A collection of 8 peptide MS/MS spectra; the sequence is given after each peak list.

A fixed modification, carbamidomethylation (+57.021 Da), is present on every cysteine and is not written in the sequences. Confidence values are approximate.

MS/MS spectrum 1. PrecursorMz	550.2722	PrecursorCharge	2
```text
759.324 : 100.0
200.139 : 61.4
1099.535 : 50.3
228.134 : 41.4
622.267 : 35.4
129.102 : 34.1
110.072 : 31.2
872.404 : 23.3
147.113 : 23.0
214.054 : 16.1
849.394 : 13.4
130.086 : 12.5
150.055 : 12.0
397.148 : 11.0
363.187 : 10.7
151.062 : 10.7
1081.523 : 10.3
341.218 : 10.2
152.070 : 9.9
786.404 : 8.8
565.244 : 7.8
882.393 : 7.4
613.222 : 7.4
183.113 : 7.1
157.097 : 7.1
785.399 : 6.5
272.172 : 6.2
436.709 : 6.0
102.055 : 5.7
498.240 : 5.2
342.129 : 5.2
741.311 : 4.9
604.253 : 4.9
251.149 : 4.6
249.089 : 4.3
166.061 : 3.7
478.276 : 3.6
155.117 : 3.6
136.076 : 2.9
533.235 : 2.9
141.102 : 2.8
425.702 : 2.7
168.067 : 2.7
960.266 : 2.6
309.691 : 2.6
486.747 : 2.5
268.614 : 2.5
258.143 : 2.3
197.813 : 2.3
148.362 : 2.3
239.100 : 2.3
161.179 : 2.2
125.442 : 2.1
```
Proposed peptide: NLIHGSDSEK (0.99)
Mass error: -0.6 ppm | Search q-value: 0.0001 | Protein: Nucleoside diphosphate kinase (nme2b.2, Q7SXL4)
Annotated peaks:
mz,ion
102.055,Imm-E
110.072,Imm-H
129.102,y1-18
130.086,y1-17
147.113,y1
200.139,a2
228.134,b2
251.149,IH internal
258.143,y2-18
341.218,b3
363.187,y3
397.148,HGSD internal
436.709,y8^2
478.276,b4
565.244,y5
604.253,y6-18
622.267,y6
741.311,y7-18
759.324,y7
872.404,y8
1099.535,p

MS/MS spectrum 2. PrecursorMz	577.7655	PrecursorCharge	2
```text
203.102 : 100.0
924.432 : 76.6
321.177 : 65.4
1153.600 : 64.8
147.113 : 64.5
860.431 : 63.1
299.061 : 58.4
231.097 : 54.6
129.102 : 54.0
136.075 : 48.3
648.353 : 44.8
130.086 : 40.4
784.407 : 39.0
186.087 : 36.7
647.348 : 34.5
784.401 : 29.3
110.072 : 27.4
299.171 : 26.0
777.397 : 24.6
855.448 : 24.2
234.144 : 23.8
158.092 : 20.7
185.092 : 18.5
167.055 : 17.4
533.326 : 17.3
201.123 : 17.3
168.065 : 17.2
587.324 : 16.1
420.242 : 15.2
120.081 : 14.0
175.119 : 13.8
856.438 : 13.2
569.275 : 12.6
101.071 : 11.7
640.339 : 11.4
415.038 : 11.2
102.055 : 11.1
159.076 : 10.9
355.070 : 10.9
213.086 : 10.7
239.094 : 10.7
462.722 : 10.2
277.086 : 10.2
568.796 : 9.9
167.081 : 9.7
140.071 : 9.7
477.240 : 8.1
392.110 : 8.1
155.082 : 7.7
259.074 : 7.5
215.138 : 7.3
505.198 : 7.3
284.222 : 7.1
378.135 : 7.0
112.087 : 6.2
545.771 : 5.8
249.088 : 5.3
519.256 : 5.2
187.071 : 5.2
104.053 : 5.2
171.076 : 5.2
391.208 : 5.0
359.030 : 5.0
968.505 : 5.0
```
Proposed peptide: TEM[+15.9949]EDLVSSK (0.99)
Mass error: -0.7 ppm | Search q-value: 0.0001 | Protein: Myosin-9a isoform X1 (myh9a, A0A8M2BD16)
Annotated peaks:
mz,ion
102.055,Imm-E
104.053,Imm-M
129.102,y1-18
130.086,y1-17
147.113,y1
203.102,a2
213.086,b2-18
231.097,b2
234.144,y2
321.177,y3
378.135,b3
392.110,M[+15.9949]ED internal
420.242,y4
462.722,y8^2
505.198,M[+15.9949]EDL internal
533.326,y5
648.353,y6
777.397,y7
860.431,y8-64
924.432,y8

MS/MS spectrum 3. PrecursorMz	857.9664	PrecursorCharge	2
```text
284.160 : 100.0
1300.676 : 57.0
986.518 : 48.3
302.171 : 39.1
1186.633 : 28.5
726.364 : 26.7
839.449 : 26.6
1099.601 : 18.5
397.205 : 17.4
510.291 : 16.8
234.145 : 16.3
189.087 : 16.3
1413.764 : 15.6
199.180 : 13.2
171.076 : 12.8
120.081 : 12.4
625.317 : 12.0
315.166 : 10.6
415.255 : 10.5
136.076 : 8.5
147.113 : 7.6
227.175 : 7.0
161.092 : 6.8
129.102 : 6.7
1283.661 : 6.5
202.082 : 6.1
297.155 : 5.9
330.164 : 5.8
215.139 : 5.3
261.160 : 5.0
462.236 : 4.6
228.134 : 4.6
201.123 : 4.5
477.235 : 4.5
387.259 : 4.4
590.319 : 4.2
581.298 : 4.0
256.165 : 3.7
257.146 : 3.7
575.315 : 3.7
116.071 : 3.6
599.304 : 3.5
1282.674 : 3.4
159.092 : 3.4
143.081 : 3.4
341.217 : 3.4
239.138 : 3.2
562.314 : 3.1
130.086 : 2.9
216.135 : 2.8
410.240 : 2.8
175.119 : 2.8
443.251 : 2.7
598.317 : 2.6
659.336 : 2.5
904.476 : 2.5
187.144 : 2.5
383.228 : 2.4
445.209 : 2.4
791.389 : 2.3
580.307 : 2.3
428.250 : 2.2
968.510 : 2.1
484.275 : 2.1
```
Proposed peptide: STLINSLFLTDLYSK (0.99)
Mass error: -0.4 ppm | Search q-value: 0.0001 | Protein: Septin (septin15, A0A8M9PMV4)
Annotated peaks:
mz,ion
120.081,Imm-F
129.102,y1-18
130.086,y1-17
136.076,Imm-Y
147.113,y1
161.092,a2
171.076,b2-18
187.144,TL-28 internal
189.087,b2
199.180,LI-28 internal
201.123,SL internal
202.082,NS internal
215.139,TL internal
216.135,y2-18
227.175,LI internal
228.134,IN internal
234.145,y2
261.160,LF internal
284.160,b3-18
297.155,INS-18 internal
302.171,b3
315.166,INS internal
330.164,LTD internal
341.217,LIN internal
387.259,a4
397.205,y3
415.255,b4
428.250,LINS internal
443.251,LTDL internal
462.236,NSLF internal
477.235,FLTD internal
510.291,y4
598.317,b6-18
599.304,b6-17
625.317,y5
726.364,y6
839.449,y7
968.510,y8-18
986.518,y8
1099.601,y9
1186.633,y10
1282.674,y11-18
1283.661,y11-17
1300.676,y11
1413.764,y12

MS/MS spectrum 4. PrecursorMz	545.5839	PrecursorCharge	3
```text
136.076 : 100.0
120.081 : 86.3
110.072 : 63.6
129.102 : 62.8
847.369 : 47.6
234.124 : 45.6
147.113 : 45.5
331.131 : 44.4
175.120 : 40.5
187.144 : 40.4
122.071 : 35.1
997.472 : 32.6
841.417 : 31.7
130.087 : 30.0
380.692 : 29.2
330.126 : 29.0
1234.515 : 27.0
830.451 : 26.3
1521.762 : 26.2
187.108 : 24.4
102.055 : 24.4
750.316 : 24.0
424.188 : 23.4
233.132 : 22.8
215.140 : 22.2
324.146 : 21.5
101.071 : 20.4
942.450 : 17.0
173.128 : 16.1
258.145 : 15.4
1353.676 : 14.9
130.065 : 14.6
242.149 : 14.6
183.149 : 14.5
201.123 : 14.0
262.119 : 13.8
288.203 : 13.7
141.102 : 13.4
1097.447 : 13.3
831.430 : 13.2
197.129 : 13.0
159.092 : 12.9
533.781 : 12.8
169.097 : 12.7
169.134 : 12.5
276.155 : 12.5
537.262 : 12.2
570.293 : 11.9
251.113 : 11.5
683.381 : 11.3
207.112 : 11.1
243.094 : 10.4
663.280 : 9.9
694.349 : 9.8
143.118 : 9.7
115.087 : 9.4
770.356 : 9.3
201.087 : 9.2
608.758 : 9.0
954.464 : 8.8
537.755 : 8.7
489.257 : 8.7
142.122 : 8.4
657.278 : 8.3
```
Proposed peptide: LTWHSYPSEEEEK (0.99)
Mass error: +2.4 ppm | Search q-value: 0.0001 | Protein: Chromobox homolog 1a (HP1 beta homolog Drosophila) (cbx1a, F1QM86)
Annotated peaks:
mz,ion
102.055,Imm-E
110.072,Imm-H
129.102,y1-18
130.087,y1-17
136.076,Imm-Y
147.113,y1
159.092,Imm-W
187.144,a2
197.129,b2-18
215.140,b2
258.145,y2-18
276.155,y2
424.188,y7^2
608.758,y10-18^2
663.280,y5
750.316,y6
770.356,b6-18
847.369,y7
1097.447,y9
1234.515,y10

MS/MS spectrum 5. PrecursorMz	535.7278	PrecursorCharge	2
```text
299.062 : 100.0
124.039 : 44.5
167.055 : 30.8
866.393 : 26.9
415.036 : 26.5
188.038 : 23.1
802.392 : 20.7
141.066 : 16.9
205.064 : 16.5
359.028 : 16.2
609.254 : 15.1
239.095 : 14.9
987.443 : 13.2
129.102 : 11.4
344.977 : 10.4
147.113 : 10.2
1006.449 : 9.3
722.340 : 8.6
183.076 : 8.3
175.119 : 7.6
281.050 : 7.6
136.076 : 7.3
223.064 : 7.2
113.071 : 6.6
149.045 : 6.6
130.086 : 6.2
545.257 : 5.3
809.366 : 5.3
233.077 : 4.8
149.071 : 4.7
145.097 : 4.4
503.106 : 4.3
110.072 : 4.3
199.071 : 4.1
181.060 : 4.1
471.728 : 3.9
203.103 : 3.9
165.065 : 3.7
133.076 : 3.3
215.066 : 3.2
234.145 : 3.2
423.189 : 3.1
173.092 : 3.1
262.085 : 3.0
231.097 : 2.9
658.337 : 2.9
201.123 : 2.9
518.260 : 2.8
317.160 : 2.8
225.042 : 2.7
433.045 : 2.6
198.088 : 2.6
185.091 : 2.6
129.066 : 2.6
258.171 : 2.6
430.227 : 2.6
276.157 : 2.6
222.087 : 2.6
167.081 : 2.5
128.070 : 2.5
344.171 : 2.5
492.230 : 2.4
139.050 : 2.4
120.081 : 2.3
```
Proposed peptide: GM[+15.9949]GSLDAM[+15.9949]EK (0.99)
Mass error: -0.9 ppm | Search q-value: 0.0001
Annotated peaks:
mz,ion
129.102,y1-18
130.086,y1-17
141.066,b2-64
147.113,y1
198.088,b3-64
205.064,b2
262.085,b3
276.157,y2
423.189,y3
430.227,y4-64
545.257,y5-64
609.254,y5
658.337,y6-64
722.340,y6
802.392,y8-64
809.366,y7
866.393,y8

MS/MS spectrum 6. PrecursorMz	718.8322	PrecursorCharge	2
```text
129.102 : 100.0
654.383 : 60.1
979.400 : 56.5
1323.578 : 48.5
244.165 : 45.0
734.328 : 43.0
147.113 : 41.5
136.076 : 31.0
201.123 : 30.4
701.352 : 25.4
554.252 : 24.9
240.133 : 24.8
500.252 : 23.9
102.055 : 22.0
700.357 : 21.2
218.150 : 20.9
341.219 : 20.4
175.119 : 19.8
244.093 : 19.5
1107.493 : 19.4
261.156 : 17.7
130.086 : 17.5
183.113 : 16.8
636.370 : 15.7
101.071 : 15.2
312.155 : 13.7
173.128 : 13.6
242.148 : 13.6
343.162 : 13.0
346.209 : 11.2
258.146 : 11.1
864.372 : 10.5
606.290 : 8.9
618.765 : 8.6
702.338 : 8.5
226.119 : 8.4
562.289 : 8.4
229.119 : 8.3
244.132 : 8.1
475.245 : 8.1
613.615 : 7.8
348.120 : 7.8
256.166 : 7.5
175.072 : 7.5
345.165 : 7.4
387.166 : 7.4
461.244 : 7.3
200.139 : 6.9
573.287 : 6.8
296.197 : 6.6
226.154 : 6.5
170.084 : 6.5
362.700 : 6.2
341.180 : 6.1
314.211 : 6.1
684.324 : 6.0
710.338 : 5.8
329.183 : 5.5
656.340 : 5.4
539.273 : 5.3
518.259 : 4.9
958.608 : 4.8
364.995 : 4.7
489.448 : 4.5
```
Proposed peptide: LSEKDEEMEQAK (0.99)
Mass error: -0.2 ppm | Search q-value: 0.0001
Annotated peaks:
mz,ion
101.071,Imm-Q
102.055,Imm-E
129.102,y1-18
130.086,y1-17
147.113,y1
173.128,a2
183.113,b2-18
200.139,y2-18
201.123,b2
218.150,y2
312.155,b3-18
329.183,y3-17
346.209,y3
475.245,y4
554.252,y9^2
573.287,b5
606.290,y5
618.765,y10^2
684.324,b6-18
702.338,b6
864.372,y7
979.400,y8
1107.493,y9
1323.578,y11

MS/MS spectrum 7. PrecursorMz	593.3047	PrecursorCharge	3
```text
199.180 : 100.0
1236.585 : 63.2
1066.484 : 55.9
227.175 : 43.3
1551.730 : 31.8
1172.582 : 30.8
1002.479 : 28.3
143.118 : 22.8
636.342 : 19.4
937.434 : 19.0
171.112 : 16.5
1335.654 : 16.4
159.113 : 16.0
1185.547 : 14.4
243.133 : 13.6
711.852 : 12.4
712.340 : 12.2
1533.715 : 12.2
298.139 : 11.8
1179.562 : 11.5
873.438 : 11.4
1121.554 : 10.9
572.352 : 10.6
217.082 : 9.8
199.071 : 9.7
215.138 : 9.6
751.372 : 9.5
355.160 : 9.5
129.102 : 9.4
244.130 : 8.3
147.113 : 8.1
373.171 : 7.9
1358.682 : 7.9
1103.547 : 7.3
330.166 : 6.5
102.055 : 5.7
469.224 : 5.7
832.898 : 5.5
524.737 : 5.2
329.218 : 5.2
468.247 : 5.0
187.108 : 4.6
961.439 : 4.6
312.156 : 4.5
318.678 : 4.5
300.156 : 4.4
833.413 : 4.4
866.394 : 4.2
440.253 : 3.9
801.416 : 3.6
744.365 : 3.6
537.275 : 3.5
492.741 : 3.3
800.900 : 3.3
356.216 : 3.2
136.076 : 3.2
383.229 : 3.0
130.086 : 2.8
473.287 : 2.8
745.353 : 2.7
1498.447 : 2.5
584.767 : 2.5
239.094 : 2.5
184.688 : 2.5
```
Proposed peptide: ILESVGIEADDVRM[+15.9949]SK (0.99)
Mass error: -0.3 ppm | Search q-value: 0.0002 | Protein: Large ribosomal subunit protein P2 (rplp2b, A7E2K4)
Annotated peaks:
mz,ion
102.055,Imm-E
129.102,y1-18
130.086,y1-17
143.118,GI-28 internal
147.113,y1
159.113,SV-28 internal
171.112,GI internal
187.108,SV internal
199.071,ES-18 internal
199.180,a2
215.138,LE-28 internal
217.082,ES internal
227.175,b2
243.133,LE internal
244.130,SVG internal
300.156,GIE internal
312.156,LES-18 internal
318.678,y5^2
330.166,LES internal
356.216,b3
373.171,ESVG internal
469.224,y8^2
524.737,y9-18^2
537.275,y4
572.352,y5-64
636.342,y5
711.852,y13^2
751.372,y6
832.898,y15^2
866.394,y7
873.438,y8-64
937.434,y8
1002.479,y9-64
1066.484,y9
1172.582,y11-64
1179.562,y10
1236.585,y11
1335.654,y12
1358.682,y13-64
1533.715,y14-18
1551.730,y14

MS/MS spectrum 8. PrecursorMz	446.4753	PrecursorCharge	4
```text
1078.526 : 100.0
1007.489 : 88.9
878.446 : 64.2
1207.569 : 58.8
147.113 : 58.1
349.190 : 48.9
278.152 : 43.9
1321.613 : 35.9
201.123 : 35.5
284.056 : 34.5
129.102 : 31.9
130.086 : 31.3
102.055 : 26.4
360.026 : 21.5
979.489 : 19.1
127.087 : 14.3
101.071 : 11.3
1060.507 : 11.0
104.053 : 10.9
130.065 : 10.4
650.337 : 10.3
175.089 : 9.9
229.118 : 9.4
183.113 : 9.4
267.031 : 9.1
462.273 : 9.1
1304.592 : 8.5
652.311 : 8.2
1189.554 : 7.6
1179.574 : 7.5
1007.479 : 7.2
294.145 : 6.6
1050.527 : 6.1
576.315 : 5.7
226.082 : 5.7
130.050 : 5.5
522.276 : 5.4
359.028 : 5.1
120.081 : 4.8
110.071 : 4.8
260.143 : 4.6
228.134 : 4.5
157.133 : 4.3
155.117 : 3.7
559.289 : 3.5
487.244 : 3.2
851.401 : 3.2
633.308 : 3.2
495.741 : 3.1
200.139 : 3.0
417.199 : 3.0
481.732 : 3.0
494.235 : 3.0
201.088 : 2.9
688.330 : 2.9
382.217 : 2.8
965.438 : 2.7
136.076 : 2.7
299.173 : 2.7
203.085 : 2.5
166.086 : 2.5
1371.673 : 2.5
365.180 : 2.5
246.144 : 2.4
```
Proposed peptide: DLQHRLDEAENLAMK (0.98)
Mass error: -0.5 ppm | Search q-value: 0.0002
Annotated peaks:
mz,ion
101.071,Imm-Q
102.055,Imm-E
104.053,Imm-M
110.071,Imm-H
129.102,y1-18
130.086,y1-17
147.113,y1
175.089,AM-28 internal
200.139,NL-28 internal
201.088,EA internal
201.123,a2
203.085,AM internal
228.134,NL internal
229.118,b2
260.143,y2-18
278.152,y2
299.173,NLA internal
349.190,y3
382.217,b6^2
462.273,y4
494.235,b4
522.276,HRLD internal
559.289,y5-17
576.315,y5
633.308,b5-17
650.337,b5
688.330,y6-17
878.446,b7
979.489,a8
1007.489,b8
1050.527,a9
1060.507,b9-18
1078.526,b9
1179.574,a10
1189.554,b10-18
1207.569,b10
1304.592,b11-17
1321.613,b11

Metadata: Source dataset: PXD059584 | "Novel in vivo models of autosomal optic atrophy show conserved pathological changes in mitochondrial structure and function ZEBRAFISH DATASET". The sample analysed here came from Danio rerio. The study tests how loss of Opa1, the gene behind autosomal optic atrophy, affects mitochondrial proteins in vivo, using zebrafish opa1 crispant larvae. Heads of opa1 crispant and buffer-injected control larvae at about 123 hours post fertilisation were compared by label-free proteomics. Proteins were cut into peptides with trypsin. Acquisition was done on Q Exactive. The peak lists were processed by MaxQuant, which moves fragments of known charge to their 1+ m/z.